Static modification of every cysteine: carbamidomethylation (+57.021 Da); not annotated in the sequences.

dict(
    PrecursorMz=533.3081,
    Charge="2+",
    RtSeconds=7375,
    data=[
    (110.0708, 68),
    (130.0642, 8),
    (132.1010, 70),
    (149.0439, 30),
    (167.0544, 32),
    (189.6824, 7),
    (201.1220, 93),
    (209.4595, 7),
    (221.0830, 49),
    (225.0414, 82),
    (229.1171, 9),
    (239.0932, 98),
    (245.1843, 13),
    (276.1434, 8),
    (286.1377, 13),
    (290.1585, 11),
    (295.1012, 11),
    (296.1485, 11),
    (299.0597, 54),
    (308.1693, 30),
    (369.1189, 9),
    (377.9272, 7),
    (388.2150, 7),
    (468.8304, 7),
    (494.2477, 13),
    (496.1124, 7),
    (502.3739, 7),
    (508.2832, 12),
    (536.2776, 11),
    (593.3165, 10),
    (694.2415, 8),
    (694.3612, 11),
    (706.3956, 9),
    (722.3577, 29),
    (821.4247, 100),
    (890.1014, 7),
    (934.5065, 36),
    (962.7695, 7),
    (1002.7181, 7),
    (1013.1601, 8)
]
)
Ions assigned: 110.0708 (Imm-H) | 132.1010 (y1+) | 201.1220 (a2+) | 229.1171 (b2+) | 245.1843 (y2+) | 286.1377 (b3+) | 308.1693 (int GLH) | 494.2477 (int GLHW) | 508.2832 (a5+) | 536.2776 (b5+) | 694.3612 (a6+) | 722.3577 (b6+) | 821.4247 (b7+) | 934.5065 (b8+)
First choice: DLGLHWVIL
Confidence: very strong
PTMs: none | Chemical formula: C52H80N12O12 | Calculated mass: 1064.6019 Da | Mass error: -0.2 ppm | Intensity explained: 50% | Source protein: Triosephosphate isomerase (bma-tpi-1, A0A0J9YA50) | Location: 84-92 | Observed mass: 1064.602 Da | Order not fixed by the main ion series: D1-L2, L4-H5

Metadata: The sample was obtained from Brugia malayi. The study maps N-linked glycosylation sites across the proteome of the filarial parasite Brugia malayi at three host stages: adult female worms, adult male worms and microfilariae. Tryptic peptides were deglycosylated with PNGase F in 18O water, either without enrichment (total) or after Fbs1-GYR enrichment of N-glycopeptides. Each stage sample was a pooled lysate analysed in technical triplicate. Cleaved with trypsin. Spectra were acquired by HCD fragmentation; the instrument was Q Exactive.